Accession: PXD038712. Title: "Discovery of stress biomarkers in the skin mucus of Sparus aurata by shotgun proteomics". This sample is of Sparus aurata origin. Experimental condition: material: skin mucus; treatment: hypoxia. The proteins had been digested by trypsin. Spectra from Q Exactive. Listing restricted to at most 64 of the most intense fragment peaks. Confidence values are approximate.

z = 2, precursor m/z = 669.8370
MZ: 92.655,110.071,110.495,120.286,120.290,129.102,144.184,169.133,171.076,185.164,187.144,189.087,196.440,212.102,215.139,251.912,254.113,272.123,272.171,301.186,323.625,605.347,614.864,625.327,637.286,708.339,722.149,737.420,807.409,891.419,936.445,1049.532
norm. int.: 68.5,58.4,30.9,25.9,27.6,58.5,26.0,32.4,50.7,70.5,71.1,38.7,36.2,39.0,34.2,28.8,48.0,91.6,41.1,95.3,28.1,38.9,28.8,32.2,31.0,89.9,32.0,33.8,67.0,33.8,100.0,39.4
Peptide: TSTIEVTTETEK
Match probability: 90%
Mods: none
Chemical formula: C55H95N13O25
Theoretical neutral mass: 1337.6562 Da
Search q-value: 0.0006
Protein match: Supervillin d (svild, A0A671UP99)
Residues the ladder does not order: T1-S2, T7-K12
Interpreted peaks:
- y6, 708.339
- y7, 807.409
- y8, 936.445
- y9, 1049.532
- b2, 189.087
- y1-H2O, 129.102
- b2-H2O, 171.076
- b3-H2O, 272.123